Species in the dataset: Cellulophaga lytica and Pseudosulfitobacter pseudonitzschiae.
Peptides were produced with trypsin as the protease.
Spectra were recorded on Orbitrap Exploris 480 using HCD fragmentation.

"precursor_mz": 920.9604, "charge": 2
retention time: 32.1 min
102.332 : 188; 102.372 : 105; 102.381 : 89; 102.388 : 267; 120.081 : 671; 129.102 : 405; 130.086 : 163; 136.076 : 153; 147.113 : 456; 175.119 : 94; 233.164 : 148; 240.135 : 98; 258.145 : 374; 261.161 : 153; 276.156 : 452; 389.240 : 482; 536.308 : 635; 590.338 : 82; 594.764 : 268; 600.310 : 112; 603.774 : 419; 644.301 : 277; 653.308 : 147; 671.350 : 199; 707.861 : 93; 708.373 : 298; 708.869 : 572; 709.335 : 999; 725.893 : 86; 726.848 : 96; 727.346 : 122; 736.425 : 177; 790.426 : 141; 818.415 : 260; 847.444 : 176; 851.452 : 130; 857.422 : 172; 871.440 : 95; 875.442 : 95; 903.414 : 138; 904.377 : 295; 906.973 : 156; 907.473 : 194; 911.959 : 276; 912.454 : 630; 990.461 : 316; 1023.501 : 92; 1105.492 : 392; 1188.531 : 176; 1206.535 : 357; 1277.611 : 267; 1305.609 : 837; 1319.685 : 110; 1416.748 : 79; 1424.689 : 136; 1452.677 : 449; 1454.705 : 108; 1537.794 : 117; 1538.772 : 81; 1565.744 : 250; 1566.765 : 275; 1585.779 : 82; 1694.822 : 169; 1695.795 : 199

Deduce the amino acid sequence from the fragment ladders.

With a charge of 2+, the precursor at m/z 920.9604 amounts to 1839.906 Da as a neutral molecule.

Beginning at water plus a proton (19.018), read the y ions from the C-terminus:
y1 147.113: +128.095 = K
y2 276.156: +129.043 = E
y3 389.240: +113.084 = L/I
y4 536.308: +147.068 = F
y6 736.425: +200.117 = a gap (could be L/I + S, or T + V, in either order)
y7 851.452: +115.027 = D
y9 1023.501: +172.049 = a gap (could be D + G, in either order)
Spacing between the final y ion and MH+: 817.41 = a gap (residues unknown)

Reading the b ions from the N-terminus, with a proton (1.007) as the start:
b ion 600.310: +599.303 = a gap (residues unknown)
b ion 671.350: +71.040 = A
b ion 818.415: +147.065 = F
b ion 875.442: +57.027 = G
b ion 990.461: +115.019 = D
b ion 1105.492: +115.031 = D
b ion 1206.535: +101.043 = T
b ion 1305.609: +99.074 = V
b ion 1452.677: +147.068 = F
Last b ion to whole peptide (MH+, less water): 370.23 = a gap (residues unknown)

What the steps support is (599.303 Da)AFGDDTVFLEK; they leave the rest open. L stands for leucine or isoleucine, which have the same mass.

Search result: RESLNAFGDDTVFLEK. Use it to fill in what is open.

RESLN weighs 599.303, for the gap of 599.303.
Its calculated mass is 1839.900 Da, and the precursor gives 1839.906.

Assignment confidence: almost certain
Peak labels: 120.081 immonium F | 129.102 y1-H2O | 130.086 y1-NH3 | 147.113 y1 | 233.164 FL-CO internal | 258.145 y2-H2O | 261.161 FL internal | 276.156 y2 | 389.240 y3 | 536.308 y4 | 594.764 b11-H2O 2+ | 600.310 b5 | 603.774 b11 2+ | 644.301 b12-H2O 2+ | 653.308 b12 2+ | 671.350 b6 | 726.848 b13 2+ | 727.346 b13 2+ isotope | 736.425 y6 | 790.426 a7 | 818.415 b7 | 847.444 a8 | 851.452 y7 | 857.422 b8-H2O | 875.442 b8 | 911.959 p-H2O 2+ | 990.461 b9 | 1023.501 y9 | 1105.492 b10 | 1188.531 b11-H2O | 1206.535 b11 | 1277.611 a12 | 1305.609 b12 | 1424.689 a13 | 1452.677 b13